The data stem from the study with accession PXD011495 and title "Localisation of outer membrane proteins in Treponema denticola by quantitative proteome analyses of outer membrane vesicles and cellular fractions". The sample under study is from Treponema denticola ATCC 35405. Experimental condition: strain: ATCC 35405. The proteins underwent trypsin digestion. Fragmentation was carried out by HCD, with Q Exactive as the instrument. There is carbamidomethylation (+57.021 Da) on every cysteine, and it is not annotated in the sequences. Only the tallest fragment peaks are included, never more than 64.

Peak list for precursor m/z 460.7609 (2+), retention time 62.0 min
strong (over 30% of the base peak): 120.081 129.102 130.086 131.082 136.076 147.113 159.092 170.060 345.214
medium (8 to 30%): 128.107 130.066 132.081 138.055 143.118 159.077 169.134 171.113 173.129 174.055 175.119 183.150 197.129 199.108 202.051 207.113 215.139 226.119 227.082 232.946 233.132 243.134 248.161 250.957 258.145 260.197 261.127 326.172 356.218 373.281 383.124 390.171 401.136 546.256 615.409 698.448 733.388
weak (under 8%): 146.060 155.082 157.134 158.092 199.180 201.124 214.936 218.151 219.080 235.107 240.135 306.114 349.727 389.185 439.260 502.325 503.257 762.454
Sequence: SAM(+15.99)IEILK (prob. 0.99)
Modifications: oxidation on M3
Formula: C40H73N9O13S
Precursor error: +2.6 ppm
Matched intensity: 33%
Bond coverage: 6 of 7
From protein: Oligopeptide/dipeptide ABC transporter, permease protein (TDE_1070, F7ITG6)
Location: 227-234
Observed mass: 919.507 Da
Peaks accounted for: 147.11 y1 | 260.20 y2 | 373.28 y3 | 502.33 y4 | 615.41 y5 | 762.45 y6 | 159.08 b2 | 306.11 b3 | 129.10 y1-H2O | 130.09 y1-NH3 | 698.45 y6-CH4SO | 131.08 a2 | 356.22 int IEI | 390.17 int M(+15.99)IE | 503.26 int M(+15.99)IEI